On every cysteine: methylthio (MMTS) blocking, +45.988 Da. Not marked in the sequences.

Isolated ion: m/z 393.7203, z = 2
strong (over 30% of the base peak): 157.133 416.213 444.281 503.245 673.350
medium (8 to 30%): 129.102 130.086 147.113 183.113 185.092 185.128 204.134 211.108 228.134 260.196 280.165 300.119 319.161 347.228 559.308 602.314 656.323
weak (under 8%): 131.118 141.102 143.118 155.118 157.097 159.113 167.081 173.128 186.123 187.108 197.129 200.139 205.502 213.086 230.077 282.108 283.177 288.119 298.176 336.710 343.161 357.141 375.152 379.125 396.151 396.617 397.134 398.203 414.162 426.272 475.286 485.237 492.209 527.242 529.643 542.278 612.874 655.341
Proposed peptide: LAVSPDGK (confidence 99%)
Modifications: none
Mass error: -2.9 ppm
Bond coverage: 7 of 7
Precursor neutral mass: 785.426 Da
Stretches of unproven order: none
Identified fragments:
673.35 → y7
416.21 → y4
157.13 → a2
503.25 → y5
185.13 → b2
204.13 → y2
602.31 → y6
147.11 → y1
656.32 → y7-NH3
129.10 → y1-H2O
130.09 → y1-NH3
300.12 → int(SPD)
185.09 → int(SP)
319.16 → y3
398.20 → y4-H2O
213.09 → int(PD)
282.11 → int(SPD-H2O)
187.11 → y2-NH3
167.08 → int(SP-H2O)
186.12 → y2-H2O
485.24 → y5-H2O
157.10 → int(SP-CO)
655.34 → y7-H2O
357.14 → int(SPDG)

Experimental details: Organism(s): Marchantia polymorpha. Proteins were digested with trypsin. Acquired on Orbitrap Exploris 480 with HCD.